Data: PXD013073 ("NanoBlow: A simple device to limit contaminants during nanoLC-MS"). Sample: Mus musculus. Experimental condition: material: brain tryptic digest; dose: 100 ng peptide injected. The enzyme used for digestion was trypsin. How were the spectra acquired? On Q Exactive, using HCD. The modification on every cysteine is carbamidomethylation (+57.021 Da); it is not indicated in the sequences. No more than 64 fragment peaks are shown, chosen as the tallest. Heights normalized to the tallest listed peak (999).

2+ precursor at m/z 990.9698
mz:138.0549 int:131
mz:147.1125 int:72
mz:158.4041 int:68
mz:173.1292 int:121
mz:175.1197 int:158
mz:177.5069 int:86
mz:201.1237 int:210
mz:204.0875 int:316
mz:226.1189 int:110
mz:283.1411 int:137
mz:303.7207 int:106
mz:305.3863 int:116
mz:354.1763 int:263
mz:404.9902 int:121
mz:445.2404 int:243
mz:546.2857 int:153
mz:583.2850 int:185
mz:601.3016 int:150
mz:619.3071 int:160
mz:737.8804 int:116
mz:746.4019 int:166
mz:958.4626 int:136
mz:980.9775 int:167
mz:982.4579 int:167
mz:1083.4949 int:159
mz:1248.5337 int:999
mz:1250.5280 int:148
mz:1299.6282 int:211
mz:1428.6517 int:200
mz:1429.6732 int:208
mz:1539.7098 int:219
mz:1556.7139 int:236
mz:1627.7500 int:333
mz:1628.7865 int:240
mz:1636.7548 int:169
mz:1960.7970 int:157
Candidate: GPQAAQEQDFYTVELER (99%)
PTMs: none | Formula: C86H129N23O31 | Monoisotopic mass: 1979.9225 Da | Mass error: +1.3 ppm | Matched intensity: 32% | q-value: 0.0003 | Taxon: Mus musculus | Order not fixed by the main ion series: G1-Q3, Q8-Y11, T12-V13, E14-E16
Ions assigned: 175.1197 (y1); 283.1411 (b3); 354.1763 (b4); 546.2857 (y4); 746.4019 (y6); 982.4579 (precursor-NH3^2+); 1299.6282 (y10); 1428.6517 (y11); 1539.7098 (y12-NH3); 1556.7139 (y12); 1627.7500 (y13)